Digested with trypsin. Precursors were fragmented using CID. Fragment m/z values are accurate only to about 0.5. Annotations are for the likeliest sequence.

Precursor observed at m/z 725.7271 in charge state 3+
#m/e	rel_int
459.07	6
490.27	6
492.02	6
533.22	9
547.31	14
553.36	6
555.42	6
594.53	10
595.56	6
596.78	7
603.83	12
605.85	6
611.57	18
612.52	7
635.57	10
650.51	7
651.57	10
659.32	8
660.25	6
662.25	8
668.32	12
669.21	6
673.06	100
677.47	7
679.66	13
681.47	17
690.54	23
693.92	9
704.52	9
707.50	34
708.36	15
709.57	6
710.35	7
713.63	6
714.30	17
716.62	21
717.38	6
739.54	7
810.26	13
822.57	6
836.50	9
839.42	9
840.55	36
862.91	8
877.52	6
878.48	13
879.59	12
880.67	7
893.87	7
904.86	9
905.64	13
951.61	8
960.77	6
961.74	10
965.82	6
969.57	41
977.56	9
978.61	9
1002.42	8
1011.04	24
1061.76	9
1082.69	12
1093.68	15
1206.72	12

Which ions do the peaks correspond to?
611.57 is y5, 739.54 is y6 +Q, 840.55 is y7 +T, 969.57 is y8 +E, 1082.69 is y9 +I, 605.85 is y10^2 +Q, 635.57 is b5, 836.50 is b7 +SN, 1093.68 is b9 +EQ, 547.31 is b9^2, 1206.72 is b10 +I, 603.83 is b10^2, 668.32 is b11^2 +E, 961.74 is b16^2, 1011.04 is b17^2 +V, 822.57 is y7-H2O, 951.61 is y8-H2O, 704.52 is b6-H2O, 612.52 is y5 M+1

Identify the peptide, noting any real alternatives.
IR[Label:13C(6)15N(4)]EIISNEQIETQDELVK[Label:13C(6)15N(2)] - near certain

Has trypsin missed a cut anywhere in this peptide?
None.

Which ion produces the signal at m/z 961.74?
The signal at m/z 961.74 is annotated b16^2: the first 16 residues (IREIISNEQIETQDEL), charge 2+.

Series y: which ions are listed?
y5, y6, y7, y8, y9 and y10.

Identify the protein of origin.
Arginine repressor (argR, A6QH66), residues 11 to 28.